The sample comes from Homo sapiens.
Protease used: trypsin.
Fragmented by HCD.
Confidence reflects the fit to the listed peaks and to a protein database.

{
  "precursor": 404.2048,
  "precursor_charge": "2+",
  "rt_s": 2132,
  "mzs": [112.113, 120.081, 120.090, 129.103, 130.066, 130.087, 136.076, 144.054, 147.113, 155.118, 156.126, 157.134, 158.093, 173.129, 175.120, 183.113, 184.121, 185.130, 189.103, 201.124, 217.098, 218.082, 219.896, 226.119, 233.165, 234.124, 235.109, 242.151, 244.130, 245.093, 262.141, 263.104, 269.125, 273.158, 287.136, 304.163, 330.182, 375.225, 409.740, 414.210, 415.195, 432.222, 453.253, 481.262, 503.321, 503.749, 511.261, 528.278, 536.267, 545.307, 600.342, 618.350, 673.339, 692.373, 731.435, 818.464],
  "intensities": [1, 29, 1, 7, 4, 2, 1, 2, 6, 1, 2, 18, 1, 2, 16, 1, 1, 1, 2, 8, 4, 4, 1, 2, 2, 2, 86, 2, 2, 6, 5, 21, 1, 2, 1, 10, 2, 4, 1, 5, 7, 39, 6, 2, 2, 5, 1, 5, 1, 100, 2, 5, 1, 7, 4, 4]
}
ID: N(deam)FLQER
Estimated probability: 0.99
Theoretical neutral mass: 806.3923 Da
Precursor mass error: +3.4 ppm
Matched intensity: 73%
Backbone bonds with an ion: 5 of 5
Protein match: Histidine--tRNA ligase, mitochondrial (HARS2, P49590)
Residues: 420-425
Order taken from the database: none
Marked peaks: y4 (545.307); a2 (235.109); y3 (432.222); imm(F) (120.081); b2 (263.104); y1 (175.120); y2 (304.163); y5 (692.373); y3-NH3 (415.195); b2-H2O (245.093); y3-H2O (414.210); y4-NH3 (528.278); internal LQ (242.151); y4^2 (273.158); y1-NH3 (158.093); y2-NH3 (287.136)